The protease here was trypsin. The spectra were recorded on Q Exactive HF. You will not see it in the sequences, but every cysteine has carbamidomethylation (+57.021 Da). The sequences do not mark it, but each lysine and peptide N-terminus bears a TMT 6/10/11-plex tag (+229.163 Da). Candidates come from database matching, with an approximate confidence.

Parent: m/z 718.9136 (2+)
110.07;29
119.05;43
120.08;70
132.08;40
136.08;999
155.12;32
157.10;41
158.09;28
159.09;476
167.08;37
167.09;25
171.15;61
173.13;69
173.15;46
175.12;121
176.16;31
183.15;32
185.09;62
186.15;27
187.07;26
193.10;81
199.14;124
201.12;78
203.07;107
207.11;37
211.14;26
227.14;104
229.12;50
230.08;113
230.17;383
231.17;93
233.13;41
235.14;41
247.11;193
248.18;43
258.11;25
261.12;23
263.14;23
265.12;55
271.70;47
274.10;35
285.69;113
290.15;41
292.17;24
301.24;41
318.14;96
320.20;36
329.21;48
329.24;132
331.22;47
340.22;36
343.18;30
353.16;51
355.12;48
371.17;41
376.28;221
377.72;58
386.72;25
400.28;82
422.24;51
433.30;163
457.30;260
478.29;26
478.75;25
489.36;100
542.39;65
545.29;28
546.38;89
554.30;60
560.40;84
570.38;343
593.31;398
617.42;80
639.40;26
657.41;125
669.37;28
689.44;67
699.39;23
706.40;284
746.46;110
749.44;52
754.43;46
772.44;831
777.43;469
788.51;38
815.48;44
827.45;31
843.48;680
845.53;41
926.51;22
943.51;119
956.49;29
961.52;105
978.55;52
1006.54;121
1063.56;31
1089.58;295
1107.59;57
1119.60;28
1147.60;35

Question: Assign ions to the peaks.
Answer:
231.17	y2
329.24	b1
400.28	b2
457.30	b3
570.38	b4
657.41	b5
772.44	b6
843.48	b7
1006.54	b8
1107.59	b9
639.40	b5-H2O
754.43	b6-H2O
1089.58	b9-H2O
301.24	a1
542.39	a4
815.48	a7
978.55	a8
274.10	internal SDA
136.08	imm Y
230.17	whole tag

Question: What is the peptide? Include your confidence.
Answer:
1) VAGISDAYTVVL: 0.99

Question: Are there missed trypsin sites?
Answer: Missed cleavages: none.

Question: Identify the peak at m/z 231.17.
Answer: That's y2 at m/z 231.17, in other words the last 2 residues (VL), charge 1+.

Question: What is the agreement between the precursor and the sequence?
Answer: Calc. m/z 718.9135, error +0.1 ppm.

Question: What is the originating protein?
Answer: D-3-phosphoglycerate dehydrogenase (Synpcc7942_1501, Q31N38), residues 535 to 546.